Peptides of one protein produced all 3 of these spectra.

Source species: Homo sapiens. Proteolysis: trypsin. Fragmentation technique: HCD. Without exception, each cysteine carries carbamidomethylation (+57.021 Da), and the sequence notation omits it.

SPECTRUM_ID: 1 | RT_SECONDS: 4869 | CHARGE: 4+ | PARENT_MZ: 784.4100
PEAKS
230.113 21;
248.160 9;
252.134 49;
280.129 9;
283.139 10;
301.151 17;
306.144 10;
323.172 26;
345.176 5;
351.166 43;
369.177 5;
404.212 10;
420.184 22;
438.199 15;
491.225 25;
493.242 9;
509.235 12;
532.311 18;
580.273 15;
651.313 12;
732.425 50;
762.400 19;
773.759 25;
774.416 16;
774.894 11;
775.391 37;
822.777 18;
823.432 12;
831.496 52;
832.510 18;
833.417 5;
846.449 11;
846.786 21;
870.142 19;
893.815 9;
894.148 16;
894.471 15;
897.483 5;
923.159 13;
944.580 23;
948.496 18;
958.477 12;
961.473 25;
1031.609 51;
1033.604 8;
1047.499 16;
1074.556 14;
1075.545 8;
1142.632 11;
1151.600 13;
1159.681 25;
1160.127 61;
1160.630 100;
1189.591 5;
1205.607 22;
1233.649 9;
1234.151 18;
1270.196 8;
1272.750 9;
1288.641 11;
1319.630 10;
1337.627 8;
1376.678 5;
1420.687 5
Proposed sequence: EPAASAAAFPSQRTSWGFLQSLVSIKQEK
Est. probability: 99%
Other contenders: -
Peak assignments: y3 404.212 | y4 532.311 | y6 732.425 | y7 831.496 | y8 944.580 | y9 1031.609 | y10 1159.681 | y11 1272.750 | y20++ 1160.127 | y20+++ 773.759 | y21++ 1233.649 | y21+++ 822.777 | y22+++ 846.449 | y23+++ 870.142 | y24+++ 893.815 | b4 369.177 | y10-NH3 1142.632 | y20-NH3++ 1151.600 | b3-H2O 280.129 | b4-H2O 351.166 | b5-H2O 438.199 | b6-H2O 509.235 | b7-H2O 580.273 | b8-H2O 651.313 | internal-AAS 230.113 | internal-AASA 301.151 | y22+++ iso1 846.786 | y24+++ iso1 894.148 | y20++ iso1 1160.630 | y21++ iso1 1234.151

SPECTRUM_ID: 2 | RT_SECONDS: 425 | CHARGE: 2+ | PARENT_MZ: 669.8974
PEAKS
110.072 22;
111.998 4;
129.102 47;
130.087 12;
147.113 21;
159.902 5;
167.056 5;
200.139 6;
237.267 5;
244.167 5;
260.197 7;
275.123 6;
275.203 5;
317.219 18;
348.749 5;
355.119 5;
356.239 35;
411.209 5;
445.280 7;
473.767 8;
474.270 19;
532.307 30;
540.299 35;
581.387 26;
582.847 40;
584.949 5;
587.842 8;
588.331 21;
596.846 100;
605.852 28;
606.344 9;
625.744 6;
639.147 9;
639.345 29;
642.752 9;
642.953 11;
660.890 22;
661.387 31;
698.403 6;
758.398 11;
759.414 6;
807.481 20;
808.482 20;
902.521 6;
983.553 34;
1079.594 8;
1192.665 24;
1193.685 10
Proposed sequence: AKRPKPESQGIK
Est. probability: 99%
Other contenders: -
Peak assignments: y1 147.113 | y2 260.197 | y3 317.219 | y4 445.280 | y5 532.307 | y7 758.398 | y9 983.553 | b2 200.139 | b3 356.239 | b5 581.387 | b7 807.481 | b10 1079.594 | b10++ 540.299 | b11 1192.665 | b11++ 596.846 | y1-H2O 129.102 | y1-NH3 130.087 | b11-H2O++ 587.842 | b11-NH3++ 588.331 | p-H2O++ 660.890 | p-NH3++ 661.387 | b7 iso1 808.482

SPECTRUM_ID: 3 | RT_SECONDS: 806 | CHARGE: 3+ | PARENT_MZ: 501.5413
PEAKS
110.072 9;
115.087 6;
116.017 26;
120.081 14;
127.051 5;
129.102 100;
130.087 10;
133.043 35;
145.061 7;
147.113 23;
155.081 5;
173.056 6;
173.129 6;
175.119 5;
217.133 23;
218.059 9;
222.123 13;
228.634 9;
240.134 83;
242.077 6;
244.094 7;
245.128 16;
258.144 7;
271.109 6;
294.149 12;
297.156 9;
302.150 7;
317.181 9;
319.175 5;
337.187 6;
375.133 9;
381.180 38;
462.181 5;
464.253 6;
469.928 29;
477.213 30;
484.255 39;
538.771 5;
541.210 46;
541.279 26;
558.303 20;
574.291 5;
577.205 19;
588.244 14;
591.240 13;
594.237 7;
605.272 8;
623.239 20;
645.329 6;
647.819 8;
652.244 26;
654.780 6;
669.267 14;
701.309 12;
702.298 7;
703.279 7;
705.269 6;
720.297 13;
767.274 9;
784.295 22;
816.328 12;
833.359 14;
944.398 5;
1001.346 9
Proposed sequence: EKPFGCDQCSM(ox)K
Est. probability: 99%
Other contenders: -
Peak assignments: y1 147.113 | y2 294.149 | y3 381.180 | y4 541.210 | y4++ 271.109 | y5 669.267 | y6 784.295 | y8 1001.346 | y10++ 623.239 | b2 258.144 | y1-H2O 129.102 | y1-NH3 130.087 | y3-CH4SO 317.181 | y4-CH4SO 477.213 | y5-CH4SO 605.272 | y5-NH3 652.244 | y6-CH4SO 720.297 | y6-NH3 767.274 | y10-CH4SO++ 591.240 | b2-H2O 240.134 | b3-H2O 337.187 | b4-H2O 484.255 | b5-H2O 541.279 | b6-H2O 701.309 | b7-H2O 816.328 | b8-H2O 944.398 | internal-PF-CO 217.133 | internal-GC 218.059 | internal-DQ 244.094 | internal-PF 245.128 | internal-PFG 302.150 | internal-PFGC 462.181 | internal-PFGCD 577.205 | internal-PFGCDQ 705.269 | Imm-F 120.081 | Imm-C(cam) 133.043

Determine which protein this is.
Zinc finger protein 281 (ZNF281, Q9Y2X9).

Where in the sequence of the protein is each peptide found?
EPAASAAAFPSQRTSWGFLQSLVSIKQEK (103-131), AKRPKPESQGIK (221-232), EKPFGCDQCSMK (314-325).

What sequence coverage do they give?
Coverage by residue: 53 of 895 (6%).